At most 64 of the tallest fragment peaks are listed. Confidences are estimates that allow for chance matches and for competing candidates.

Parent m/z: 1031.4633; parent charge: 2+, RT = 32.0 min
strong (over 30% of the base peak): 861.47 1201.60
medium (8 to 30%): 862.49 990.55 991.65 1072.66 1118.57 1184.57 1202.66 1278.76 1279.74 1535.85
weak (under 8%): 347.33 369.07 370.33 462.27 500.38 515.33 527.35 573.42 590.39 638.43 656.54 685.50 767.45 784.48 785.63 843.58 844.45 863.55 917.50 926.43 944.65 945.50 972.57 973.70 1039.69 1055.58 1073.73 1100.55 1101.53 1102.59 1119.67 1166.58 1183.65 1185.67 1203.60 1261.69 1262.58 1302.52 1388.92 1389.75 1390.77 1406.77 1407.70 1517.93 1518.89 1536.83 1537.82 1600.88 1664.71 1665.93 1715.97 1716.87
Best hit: VGQLEEQC(+57.02)QEPC(+71.04)QDTVK
ID confidence: medium
Precursor neutral mass: 2060.912 Da
Peaks accounted for: 347.33 [y3] | 370.33 [a4] | 462.27 [y4] | 527.35 [b5] | 573.42 [y5-NH3] | 590.39 [y5] | 638.43 [b6-H2O] | 656.54 [b6] | 767.45 [b7-NH3] | 784.48 [b7] | 785.63 [b7 isotope] | 843.58 [y7-H2O] | 844.45 [y7-NH3] | 861.47 [y7] | 862.49 [y7 isotope] | 926.43 [b8-H2O] | 972.57 [y8-H2O] | 973.70 [y8-H2O isotope] | 990.55 [y8] | 991.65 [y8 isotope] | 1055.58 [b9-NH3] | 1072.66 [b9] | 1073.73 [b9 isotope] | 1100.55 [y9-H2O] | 1101.53 [y9-NH3] | 1118.57 [y9] | 1119.67 [y9 isotope] | 1183.65 [b10-H2O] | 1184.57 [b10-NH3] | 1185.67 [b10-NH3 isotope] | 1201.60 [b10] | 1202.66 [b10 isotope] | 1278.76 [y10] | 1279.74 [y10 isotope] | 1389.75 [y11-NH3] | 1390.77 [y11-NH3 isotope] | 1406.77 [y11] | 1407.70 [y11 isotope] | 1535.85 [y12] | 1536.83 [y12 isotope] | 1600.88 [b13] | 1664.71 [y13] | 1715.97 [b14] | 1716.87 [b14 isotope]

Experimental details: The sample derives from Ovis aries. Conditions of this sample: strain: Ile-de-France; material: granulosa cells from preovulatory follicles; fraction: gel band 1. The protease used was trypsin. Analysis was carried out on LTQ Orbitrap Velos. Expect fragment mass errors of up to 0.5 m/z.